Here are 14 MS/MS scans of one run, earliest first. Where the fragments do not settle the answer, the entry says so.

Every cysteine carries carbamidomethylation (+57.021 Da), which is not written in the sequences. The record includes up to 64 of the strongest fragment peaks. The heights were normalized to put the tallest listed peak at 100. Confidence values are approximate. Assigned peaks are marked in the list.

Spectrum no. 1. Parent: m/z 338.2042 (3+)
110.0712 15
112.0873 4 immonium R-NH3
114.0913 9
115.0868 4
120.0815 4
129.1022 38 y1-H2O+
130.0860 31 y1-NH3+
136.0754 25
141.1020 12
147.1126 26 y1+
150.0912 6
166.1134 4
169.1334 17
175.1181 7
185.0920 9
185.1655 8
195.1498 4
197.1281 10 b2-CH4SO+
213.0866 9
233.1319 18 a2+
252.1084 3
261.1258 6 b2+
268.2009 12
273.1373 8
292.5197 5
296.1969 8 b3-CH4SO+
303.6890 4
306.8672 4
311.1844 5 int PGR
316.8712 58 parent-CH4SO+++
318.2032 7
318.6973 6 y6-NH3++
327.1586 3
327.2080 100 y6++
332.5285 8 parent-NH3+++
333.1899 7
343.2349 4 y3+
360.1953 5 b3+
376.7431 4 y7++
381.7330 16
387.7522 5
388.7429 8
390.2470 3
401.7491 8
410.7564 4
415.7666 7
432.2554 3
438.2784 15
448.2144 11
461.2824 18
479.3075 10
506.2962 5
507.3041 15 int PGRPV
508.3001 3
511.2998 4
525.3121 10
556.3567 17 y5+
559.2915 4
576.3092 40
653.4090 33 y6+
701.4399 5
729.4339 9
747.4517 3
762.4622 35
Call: M[Oxidation]LVPGRPVK
Reliability: 0.98
Not ruled out: none in contention

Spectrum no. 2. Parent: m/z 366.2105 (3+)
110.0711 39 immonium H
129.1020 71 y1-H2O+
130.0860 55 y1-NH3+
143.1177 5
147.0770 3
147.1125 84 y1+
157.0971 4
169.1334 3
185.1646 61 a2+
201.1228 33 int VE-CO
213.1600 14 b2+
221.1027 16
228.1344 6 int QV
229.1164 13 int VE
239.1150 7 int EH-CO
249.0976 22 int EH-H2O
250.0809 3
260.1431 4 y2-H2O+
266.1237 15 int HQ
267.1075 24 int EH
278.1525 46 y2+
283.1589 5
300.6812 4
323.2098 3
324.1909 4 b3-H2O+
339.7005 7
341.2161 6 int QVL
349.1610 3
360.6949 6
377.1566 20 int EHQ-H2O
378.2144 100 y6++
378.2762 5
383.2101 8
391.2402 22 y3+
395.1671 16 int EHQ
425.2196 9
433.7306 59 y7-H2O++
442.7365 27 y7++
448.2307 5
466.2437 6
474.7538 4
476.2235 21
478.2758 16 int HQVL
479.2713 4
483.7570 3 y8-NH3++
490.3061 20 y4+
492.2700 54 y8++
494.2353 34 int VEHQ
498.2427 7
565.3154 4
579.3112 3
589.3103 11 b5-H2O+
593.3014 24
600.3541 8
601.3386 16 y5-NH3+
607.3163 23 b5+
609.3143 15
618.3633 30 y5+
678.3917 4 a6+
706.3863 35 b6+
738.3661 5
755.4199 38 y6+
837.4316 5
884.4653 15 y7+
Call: IVEHQVLMK
Reliability: 0.99
Not ruled out: none in contention

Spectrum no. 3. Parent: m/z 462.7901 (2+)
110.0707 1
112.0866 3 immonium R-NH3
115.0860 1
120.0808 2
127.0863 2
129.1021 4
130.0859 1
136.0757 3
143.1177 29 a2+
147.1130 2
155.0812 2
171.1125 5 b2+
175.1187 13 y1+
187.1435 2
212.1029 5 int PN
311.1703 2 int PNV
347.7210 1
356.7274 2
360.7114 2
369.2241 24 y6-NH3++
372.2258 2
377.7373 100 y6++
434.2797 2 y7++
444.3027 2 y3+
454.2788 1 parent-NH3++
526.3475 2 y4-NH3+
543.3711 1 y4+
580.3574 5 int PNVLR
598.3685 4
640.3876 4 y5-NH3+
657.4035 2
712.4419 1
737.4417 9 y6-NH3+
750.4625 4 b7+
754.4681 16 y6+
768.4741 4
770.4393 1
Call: GIPNVLRR
Reliability: 0.99
Not ruled out: none in contention

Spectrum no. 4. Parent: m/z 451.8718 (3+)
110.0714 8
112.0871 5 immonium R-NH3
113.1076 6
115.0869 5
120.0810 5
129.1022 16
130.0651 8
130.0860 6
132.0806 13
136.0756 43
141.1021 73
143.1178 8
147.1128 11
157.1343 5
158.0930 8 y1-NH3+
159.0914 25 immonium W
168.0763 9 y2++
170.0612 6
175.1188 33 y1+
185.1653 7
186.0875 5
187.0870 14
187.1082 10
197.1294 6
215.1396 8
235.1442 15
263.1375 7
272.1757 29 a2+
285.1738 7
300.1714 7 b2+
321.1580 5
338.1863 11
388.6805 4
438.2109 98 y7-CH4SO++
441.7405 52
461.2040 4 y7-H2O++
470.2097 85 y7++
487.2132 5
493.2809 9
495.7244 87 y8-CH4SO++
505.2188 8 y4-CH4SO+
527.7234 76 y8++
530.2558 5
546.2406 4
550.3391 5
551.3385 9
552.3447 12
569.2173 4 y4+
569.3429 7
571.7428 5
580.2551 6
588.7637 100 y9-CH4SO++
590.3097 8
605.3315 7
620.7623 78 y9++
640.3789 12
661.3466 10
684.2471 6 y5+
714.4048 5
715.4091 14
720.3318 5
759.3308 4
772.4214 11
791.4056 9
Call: LWDVRDSM[Oxidation]CR
Reliability: 0.99
Not ruled out: none in contention

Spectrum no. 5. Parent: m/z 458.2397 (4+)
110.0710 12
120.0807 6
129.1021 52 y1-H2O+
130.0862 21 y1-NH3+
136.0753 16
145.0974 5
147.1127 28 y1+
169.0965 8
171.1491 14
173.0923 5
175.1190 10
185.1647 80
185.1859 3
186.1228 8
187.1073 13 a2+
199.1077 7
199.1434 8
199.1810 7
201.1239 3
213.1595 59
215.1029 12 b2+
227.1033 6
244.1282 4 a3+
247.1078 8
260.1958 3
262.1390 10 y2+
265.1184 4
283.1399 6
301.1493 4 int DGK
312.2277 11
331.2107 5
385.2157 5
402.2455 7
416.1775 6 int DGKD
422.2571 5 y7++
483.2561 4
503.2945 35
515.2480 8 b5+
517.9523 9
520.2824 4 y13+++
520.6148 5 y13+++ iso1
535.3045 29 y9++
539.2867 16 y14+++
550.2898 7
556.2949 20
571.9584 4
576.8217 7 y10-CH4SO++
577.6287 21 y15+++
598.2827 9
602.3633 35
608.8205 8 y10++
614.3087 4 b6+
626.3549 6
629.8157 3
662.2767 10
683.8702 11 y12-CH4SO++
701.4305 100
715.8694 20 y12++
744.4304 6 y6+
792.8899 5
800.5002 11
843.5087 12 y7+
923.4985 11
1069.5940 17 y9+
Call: VDGKDVM[Oxidation]PEVNRVLDK
Reliability: 0.99
Not ruled out: none in contention

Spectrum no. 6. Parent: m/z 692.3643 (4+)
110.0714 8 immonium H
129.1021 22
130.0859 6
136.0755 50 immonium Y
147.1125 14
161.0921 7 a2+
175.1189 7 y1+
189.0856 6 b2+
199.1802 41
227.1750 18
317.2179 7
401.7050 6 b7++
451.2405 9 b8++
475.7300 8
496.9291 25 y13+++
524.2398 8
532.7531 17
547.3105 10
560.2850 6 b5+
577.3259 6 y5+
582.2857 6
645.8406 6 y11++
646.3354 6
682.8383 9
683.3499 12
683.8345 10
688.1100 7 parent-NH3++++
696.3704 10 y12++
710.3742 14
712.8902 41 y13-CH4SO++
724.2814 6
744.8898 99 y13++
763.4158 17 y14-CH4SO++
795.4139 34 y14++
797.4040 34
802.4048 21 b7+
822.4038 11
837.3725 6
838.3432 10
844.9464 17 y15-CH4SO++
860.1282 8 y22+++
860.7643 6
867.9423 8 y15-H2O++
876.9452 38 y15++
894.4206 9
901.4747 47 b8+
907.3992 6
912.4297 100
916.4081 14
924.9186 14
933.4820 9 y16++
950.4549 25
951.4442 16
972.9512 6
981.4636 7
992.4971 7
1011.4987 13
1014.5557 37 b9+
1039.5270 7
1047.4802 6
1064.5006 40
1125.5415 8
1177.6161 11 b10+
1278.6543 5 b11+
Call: STSQRIEVLYTPTAM[Oxidation]IRPEPAHPR
Reliability: 0.90
Not ruled out: none in contention

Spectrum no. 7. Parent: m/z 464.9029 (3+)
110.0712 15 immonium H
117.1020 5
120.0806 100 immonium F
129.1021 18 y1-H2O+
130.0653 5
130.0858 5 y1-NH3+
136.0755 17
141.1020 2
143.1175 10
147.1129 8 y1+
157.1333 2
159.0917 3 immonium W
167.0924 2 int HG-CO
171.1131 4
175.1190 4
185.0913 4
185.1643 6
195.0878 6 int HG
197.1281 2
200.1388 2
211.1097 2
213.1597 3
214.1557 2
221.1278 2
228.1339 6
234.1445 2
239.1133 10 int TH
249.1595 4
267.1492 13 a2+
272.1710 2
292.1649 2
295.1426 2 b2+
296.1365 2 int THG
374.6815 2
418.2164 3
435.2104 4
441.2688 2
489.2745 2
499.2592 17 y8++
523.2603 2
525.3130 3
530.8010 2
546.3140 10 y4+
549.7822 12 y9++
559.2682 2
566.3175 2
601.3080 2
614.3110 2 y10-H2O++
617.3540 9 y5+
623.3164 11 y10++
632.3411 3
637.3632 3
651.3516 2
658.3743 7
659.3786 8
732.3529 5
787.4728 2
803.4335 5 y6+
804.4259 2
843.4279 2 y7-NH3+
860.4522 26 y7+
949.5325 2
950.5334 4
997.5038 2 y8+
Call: FFTHGWAGWRK
Reliability: 0.99
Not ruled out: none in contention

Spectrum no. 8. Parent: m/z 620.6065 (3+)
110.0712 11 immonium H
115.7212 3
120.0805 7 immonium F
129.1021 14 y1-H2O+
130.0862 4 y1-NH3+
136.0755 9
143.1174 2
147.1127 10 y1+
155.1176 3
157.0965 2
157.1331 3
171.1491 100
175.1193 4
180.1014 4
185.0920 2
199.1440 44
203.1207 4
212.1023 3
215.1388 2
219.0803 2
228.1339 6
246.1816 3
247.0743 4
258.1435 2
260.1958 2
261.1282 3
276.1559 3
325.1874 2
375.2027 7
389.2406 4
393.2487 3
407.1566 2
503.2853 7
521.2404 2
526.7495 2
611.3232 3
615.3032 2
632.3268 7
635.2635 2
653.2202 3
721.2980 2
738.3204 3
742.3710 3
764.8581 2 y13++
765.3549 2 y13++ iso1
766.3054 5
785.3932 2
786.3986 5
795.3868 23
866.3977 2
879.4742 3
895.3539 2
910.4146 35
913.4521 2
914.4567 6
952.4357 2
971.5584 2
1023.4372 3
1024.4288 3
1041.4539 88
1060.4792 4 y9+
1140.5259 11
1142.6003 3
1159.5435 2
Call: ESDPFHSSSSDDFFKK
Reliability: 0.60
Not ruled out: something unlisted (0.40)
Another precursor seems to contribute: VVMDYENLEK (2+), giving b2+ = 199.1440, y2+ = 276.1559, y3+ = 389.2406, y4+ = 503.2853, y5+ = 632.3268, y6+ = 795.3868, y7+ = 910.4146, y8+ = 1041.4539, y9+ = 1140.5259

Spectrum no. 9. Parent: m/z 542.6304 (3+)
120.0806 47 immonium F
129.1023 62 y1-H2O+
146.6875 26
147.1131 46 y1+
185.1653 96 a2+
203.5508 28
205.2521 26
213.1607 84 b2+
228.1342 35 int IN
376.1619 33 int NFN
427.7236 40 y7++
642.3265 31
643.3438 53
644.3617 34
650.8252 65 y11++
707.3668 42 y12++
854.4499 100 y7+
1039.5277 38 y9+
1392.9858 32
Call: VLINFNAPNPQDRK
Reliability: 0.90
Not ruled out: none in contention

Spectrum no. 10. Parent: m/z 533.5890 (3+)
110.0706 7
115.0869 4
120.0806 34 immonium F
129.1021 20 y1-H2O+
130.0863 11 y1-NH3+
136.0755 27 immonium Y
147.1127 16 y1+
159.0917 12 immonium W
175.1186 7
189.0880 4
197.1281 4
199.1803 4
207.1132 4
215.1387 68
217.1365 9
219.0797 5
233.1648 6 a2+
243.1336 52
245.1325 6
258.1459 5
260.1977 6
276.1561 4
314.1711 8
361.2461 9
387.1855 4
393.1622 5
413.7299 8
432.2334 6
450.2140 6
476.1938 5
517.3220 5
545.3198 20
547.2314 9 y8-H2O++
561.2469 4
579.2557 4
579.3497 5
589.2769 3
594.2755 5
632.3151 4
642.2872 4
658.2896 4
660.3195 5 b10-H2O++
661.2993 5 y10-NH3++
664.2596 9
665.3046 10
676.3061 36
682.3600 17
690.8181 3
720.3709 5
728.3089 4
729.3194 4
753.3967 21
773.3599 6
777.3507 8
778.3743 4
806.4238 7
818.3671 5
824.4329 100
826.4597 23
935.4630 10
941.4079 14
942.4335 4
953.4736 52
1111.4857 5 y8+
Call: FLQVNDDWRYDK
Reliability: 0.60
Not ruled out: EKSCRMSATQCLK (0.10); something unlisted (0.30)
More than one peptide fits the precursor and some of the fragments.

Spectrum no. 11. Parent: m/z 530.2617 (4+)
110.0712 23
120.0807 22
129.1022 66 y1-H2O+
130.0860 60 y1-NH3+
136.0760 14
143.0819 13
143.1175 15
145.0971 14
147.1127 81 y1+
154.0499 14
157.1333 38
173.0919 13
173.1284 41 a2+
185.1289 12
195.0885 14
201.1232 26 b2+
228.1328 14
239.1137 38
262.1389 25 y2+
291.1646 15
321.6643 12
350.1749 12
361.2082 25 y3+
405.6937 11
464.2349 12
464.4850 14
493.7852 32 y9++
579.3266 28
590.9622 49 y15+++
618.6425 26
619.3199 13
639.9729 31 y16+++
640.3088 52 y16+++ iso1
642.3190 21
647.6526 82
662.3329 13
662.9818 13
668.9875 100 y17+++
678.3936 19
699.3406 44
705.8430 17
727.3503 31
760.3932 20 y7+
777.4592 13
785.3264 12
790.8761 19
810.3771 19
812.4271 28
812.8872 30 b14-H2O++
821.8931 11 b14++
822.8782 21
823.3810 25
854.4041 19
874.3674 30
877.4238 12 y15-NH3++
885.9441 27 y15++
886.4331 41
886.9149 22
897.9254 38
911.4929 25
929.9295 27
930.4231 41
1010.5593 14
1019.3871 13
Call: LSM[Oxidation]WDRPDDLIGRADVDK
Reliability: 0.99
Not ruled out: none in contention

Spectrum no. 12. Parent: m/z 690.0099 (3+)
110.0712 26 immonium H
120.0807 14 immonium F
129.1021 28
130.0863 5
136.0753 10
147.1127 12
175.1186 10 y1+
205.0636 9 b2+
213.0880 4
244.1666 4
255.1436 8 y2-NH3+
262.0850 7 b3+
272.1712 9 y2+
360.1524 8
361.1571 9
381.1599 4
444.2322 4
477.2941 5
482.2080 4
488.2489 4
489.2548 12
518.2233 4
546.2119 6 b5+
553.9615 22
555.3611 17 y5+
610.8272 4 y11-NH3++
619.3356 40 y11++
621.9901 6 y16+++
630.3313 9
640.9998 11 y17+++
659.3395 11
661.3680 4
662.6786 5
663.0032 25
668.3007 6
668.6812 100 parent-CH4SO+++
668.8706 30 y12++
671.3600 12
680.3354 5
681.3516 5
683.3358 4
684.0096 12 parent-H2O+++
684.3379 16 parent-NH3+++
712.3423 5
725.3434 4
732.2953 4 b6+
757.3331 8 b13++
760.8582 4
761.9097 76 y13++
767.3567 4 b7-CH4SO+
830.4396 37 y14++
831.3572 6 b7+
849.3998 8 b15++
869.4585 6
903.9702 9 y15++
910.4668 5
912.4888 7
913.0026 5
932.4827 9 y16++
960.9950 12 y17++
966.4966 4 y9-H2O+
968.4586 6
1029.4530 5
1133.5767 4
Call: M[Oxidation]GGFHWVPRDAQDALVPR
Reliability: 0.99
Not ruled out: none in contention

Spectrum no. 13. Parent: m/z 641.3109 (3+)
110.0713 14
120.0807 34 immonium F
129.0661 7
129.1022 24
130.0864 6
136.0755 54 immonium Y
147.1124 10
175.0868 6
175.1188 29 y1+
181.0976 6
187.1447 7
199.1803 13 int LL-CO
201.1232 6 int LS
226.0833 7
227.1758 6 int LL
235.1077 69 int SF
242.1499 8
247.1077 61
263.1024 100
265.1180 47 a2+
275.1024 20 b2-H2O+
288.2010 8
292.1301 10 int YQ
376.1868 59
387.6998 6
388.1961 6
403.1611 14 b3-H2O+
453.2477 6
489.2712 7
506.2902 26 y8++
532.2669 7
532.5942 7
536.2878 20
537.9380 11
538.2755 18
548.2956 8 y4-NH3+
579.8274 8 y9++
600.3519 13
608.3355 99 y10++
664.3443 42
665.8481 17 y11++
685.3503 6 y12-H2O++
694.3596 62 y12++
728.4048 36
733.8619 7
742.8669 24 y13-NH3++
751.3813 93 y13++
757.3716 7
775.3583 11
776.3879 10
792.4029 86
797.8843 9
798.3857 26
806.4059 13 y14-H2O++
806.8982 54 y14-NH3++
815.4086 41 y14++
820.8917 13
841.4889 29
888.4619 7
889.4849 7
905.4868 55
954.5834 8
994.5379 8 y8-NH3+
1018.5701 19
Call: EYQNGDGFGYLLSFRR
Reliability: 0.99
Not ruled out: none in contention
Another precursor seems to contribute: DFLLQQTM[Oxidation]LR (2+), giving b2+ = 263.1024, y2+ = 288.2010, b3+ = 376.1868, b4+ = 489.2712, y4+ = 536.2878, y5+ = 664.3443, y6+ = 792.4029, y7+ = 905.4868, y8+ = 1018.5701

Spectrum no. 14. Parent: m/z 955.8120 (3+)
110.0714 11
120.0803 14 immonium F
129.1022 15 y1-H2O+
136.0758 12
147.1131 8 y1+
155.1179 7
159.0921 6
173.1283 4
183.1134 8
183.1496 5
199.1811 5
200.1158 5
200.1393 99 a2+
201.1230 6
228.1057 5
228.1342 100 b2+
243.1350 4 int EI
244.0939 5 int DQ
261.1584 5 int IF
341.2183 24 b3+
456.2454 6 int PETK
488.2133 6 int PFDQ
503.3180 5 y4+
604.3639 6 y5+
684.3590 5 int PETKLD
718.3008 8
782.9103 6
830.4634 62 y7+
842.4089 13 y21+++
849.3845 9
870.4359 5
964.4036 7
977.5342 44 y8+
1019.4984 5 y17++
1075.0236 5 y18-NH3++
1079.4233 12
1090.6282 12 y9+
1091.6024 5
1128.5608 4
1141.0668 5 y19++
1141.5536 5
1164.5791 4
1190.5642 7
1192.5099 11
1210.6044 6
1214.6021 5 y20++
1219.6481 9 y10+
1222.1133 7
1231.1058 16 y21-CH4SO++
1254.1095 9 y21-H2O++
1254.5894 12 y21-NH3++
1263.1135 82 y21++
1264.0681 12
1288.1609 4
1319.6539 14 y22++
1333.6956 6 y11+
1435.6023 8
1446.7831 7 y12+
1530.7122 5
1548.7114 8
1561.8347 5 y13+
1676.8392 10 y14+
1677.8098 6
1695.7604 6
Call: NIIPFDQM[Oxidation]TIDDLNEIFPETKLDK
Reliability: 0.99
Not ruled out: none in contention

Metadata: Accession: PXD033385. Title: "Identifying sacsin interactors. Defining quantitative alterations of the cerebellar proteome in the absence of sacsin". Species in the dataset: Homo sapiens and Mus musculus. The study asks what sacsin, the protein lost in the neurodegenerative ataxia ARSACS, does in neurons. Endogenous sacsin was immunoprecipitated from SH-SY5Y cells differentiated into neurons, with SACS knockout cells as the negative control, to find its interactors. Label-free proteomics compared cerebella of 5-month-old Sacs knockout and wild-type mice (3 each, each injected twice). Experimental condition: strain: C57BL/6; material: cerebellum; genotype: Sacs knockout; extract: whole tissue lysate (8 M urea); method: Orbitrap Exploris 480. Digested with trypsin. Fragmentation by HCD.